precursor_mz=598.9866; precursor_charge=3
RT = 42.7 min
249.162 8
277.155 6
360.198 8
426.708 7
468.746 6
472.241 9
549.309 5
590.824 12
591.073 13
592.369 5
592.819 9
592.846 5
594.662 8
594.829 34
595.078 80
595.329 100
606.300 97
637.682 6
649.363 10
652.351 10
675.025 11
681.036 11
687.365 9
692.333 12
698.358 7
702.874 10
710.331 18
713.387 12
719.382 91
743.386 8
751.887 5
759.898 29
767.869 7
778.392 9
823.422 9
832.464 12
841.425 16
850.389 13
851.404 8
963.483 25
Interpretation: LYNTKDDLLLYT(-18.01)NAR (confidence 0.85); alternatively another sequence or form (confidence 0.15)
PTMs: dehydration on T12
Calculated mass: 1793.9312 Da
Mass error: +3.8 ppm
Protein: Olfactomedin 4 (OLFM4, F1MVJ8)
Residues: 335-349
Organism: Bos taurus
Observed mass: 1793.938 Da
Order not fixed by the main ion series: K5-D7, Y11-T12, N13-R15
Peak identities:
y3: 360.198
y5: 606.300
y6: 719.382
y7: 832.464
y11 2+: 652.351
y12 2+: 702.874
y13 2+: 759.898
y14 2+: 841.425
b2: 277.155
b7: 850.389
b8: 963.483
b10 2+: 595.329
a2: 249.162
internal KDDL: 472.241

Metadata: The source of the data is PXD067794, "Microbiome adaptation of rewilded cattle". The sample analysed here came from Bos taurus. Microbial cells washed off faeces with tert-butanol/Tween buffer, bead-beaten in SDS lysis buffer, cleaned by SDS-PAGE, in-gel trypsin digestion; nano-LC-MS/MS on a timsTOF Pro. Proteins were digested with trypsin. Data were collected on timsTOF Pro.